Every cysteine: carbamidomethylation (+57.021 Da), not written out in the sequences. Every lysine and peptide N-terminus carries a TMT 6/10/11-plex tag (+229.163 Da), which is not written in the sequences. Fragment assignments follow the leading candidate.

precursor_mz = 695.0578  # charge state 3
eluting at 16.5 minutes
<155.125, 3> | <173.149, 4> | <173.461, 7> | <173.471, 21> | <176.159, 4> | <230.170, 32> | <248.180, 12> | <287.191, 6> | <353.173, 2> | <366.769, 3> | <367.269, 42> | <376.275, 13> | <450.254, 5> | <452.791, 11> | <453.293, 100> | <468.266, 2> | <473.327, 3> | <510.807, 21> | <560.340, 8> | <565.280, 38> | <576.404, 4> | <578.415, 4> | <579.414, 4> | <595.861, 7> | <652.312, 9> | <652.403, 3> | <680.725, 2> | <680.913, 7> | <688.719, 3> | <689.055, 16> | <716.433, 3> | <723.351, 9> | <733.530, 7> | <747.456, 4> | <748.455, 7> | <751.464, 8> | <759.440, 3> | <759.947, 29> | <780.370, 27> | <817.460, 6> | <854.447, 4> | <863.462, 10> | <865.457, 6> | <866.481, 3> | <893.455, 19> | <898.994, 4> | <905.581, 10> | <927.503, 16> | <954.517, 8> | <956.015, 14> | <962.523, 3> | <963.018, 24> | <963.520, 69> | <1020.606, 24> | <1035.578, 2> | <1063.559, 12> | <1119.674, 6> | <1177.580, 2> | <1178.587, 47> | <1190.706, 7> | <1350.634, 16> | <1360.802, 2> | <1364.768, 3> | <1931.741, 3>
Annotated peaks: 230.170 whole tag | 287.191 b1 | 367.269 y2(2+) | 376.275 y1 | 450.254 b2 | 453.293 y4(2+) | 510.807 y5(2+) | 560.340 y6(2+) | 565.280 b3 | 595.861 y7(2+) | 652.312 b4 | 652.403 y8(2+) | 680.913 y9(2+) | 689.055 p-H2O(3+) | 716.433 y10(2+) | 723.351 b5 | 733.530 y2 | 759.947 y11(2+) | 780.370 b6 | 817.460 y12(2+) | 854.447 b13(2+) | 865.457 a7 | 893.455 b7 | 898.994 y13(2+) | 905.581 y4 | 1020.606 y5 | 1063.559 b9 | 1119.674 y6 | 1178.587 b10 | 1190.706 y7 | 1350.634 b12
Potential peptides:
1. GYDSAGLAVDGDKK [0.99]
Molecular formula: C83[13C]12H154N19[15N]3O29; Calculated mass: 2082.1566 Da; Precursor mass error: -2.4 ppm; Bonds covered: 12 of 13; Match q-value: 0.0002; Neutral mass: 2082.152 Da; Order taken from the database: G11-D12

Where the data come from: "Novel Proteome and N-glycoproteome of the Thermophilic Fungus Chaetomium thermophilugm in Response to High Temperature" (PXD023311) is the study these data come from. The sample was obtained from Thermochaetoides thermophila. Enzyme: trypsin. Tandem mass spectra were obtained on Q Exactive Plus by means of HCD fragmentation.